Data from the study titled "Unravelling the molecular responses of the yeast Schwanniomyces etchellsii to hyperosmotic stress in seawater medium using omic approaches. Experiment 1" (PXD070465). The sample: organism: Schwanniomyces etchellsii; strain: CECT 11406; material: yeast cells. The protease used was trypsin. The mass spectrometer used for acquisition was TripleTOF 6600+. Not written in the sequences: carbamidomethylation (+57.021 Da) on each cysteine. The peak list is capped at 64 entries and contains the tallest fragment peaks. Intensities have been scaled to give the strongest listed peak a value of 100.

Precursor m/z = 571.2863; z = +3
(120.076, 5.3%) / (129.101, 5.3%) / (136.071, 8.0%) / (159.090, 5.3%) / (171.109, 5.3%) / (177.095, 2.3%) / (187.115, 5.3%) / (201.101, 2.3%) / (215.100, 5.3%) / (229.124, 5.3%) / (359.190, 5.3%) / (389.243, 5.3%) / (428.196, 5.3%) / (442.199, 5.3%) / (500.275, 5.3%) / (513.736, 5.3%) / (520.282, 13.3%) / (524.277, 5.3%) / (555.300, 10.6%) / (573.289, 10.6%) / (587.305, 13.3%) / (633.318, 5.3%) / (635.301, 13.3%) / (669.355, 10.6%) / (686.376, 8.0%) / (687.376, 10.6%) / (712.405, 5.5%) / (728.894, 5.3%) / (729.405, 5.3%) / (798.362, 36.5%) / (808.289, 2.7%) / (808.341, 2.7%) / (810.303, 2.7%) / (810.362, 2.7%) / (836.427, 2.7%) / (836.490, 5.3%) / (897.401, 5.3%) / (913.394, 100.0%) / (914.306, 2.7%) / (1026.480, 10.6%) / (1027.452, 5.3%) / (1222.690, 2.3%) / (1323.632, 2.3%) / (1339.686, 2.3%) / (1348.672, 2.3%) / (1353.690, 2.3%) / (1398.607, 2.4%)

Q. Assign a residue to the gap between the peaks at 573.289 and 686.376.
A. The residue matching the gap of 113.087 is leucine or isoleucine (L/I), residue mass 113.084.

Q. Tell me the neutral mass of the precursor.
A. 1710.837 Da, where the mass equals 3 times (m/z − 1.00728).

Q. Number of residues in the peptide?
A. It has 15 residues.

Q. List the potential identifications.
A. {"VDLSTGLIDYDMLEK": "99%"}

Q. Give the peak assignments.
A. [(389.24, "y3"), (520.28, "y4"), (635.30, "y5"), (798.36, "y6"), (913.39, "y7"), (1026.48, "y8"), (513.74, "y8(2+)"), (215.10, "b2"), (573.29, "b6"), (686.38, "b7"), (1323.63, "b12"), (129.10, "y1-18"), (359.19, "internal LSTG")]

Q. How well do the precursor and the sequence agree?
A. Calculated m/z 571.2868 implies an error of -0.9 ppm.

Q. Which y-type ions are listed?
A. y3, y4, y5, y6, y7 and y8.

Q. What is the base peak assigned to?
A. m/z 913.394 corresponds to y7, i.e. the last 7 residues (DYDMLEK), charge 1+.

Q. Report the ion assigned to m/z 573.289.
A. The ion b6 gives the peak at m/z 573.289; it corresponds to the first 6 residues (VDLSTG), charge 1+.